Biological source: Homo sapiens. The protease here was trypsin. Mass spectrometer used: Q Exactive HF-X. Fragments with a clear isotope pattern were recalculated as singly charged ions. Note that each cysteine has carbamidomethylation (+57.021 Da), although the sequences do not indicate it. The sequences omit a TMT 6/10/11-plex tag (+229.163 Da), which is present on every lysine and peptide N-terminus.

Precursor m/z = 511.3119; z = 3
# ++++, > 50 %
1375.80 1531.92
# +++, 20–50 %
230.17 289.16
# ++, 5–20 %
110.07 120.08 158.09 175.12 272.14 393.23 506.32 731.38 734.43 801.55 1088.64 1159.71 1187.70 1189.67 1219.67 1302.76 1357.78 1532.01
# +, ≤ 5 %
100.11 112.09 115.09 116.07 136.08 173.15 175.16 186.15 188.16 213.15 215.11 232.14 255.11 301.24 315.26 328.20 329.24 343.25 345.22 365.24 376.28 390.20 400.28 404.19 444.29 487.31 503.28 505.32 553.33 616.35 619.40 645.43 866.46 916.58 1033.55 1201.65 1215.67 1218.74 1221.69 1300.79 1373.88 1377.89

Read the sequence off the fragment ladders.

Precursor m/z = 511.3119, charge = 3+, neutral mass = 1530.914 Da.

y series from the C-terminal end, starting value H2O + H+ (19.018):
y1 175.12: +156.10 = R
y2 232.14: +57.02 = G
y3 345.22: +113.08 = L/I
y4 444.29: +99.07 = V
y5 801.55: +357.26 = K(+229.16)
y6 916.58: +115.03 = D
y 1189.67: +273.09 = residues not identified by this step
Remaining mass between the last y ion and MH+: 342.25 = L/I with the terminal +229.16

b ions: N-terminus first, starting mass one proton (1.007):
b1 343.25: +342.24 = L/I with the terminal +229.16
b2 400.28: +57.03 = G
b3 487.31: +87.03 = S
b4 616.35: +129.04 = E
b5 731.38: +115.03 = D
b6 1088.64: +357.26 = K(+229.16)
b7 1187.70: +99.06 = V
b8 1300.79: +113.09 = L/I
Difference between MH+ less water and the last b ion: 213.12 = maybe G + R, or N + V; order not shown

The peptide matched here is LGSEDKVLGR; its mass is calculated as 1530.914 Da. Caveat: nothing in these steps tells L from I.

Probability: 0.99
Fragment assignments:
* 175.12 = y1
* 232.14 = y2
* 345.22 = y3
* 444.29 = y4
* 801.55 = y5
* 916.58 = y6
* 1189.67 = y9
* 343.25 = b1
* 400.28 = b2
* 487.31 = b3
* 616.35 = b4
* 731.38 = b5
* 1088.64 = b6
* 1187.70 = b7
* 1300.79 = b8
* 158.09 = y1-17
* 215.11 = y2-17
* 328.20 = y3-17
* 315.26 = a1
* 1159.71 = a7
* 1531.92 = parent
* 112.09 = imm. R-17
* 230.17 = cleaved tag